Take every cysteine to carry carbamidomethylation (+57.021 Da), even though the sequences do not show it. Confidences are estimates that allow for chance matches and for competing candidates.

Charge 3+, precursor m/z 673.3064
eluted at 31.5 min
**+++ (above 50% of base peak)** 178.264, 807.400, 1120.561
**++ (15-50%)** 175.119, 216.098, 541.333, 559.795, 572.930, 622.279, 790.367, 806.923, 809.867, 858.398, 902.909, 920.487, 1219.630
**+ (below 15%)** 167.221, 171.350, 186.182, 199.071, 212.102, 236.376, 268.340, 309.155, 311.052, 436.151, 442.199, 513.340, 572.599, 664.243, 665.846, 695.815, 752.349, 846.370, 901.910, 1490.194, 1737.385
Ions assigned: {"y1 +R": 175.119, "y6": 622.279, "y8 +SH": 846.370, "y13 2+": 695.815, "y14 2+ +L": 752.349, "y15 2+ +D": 809.867, "y16 2+ +P": 858.398, "y16 3+": 572.599, "y17 2+ +S": 901.910, "b2 +TN": 216.098, "b2-NH3": 199.071, "y16 3+ 13C": 572.930}
Suggested sequence: TNSPDLDTQSLSHSSGTDR
Est. probability: 90%
Modified residues: none | Molecular formula: C79H128N26O36 | Mass error: -0.5 ppm | Matched intensity: 25% | Neutral mass: 2016.897 Da

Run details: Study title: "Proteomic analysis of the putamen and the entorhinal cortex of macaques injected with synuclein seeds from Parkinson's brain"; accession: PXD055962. Digestion enzyme: trypsin. The instrument was Orbitrap Fusion Lumos, and the fragmentation method was HCD.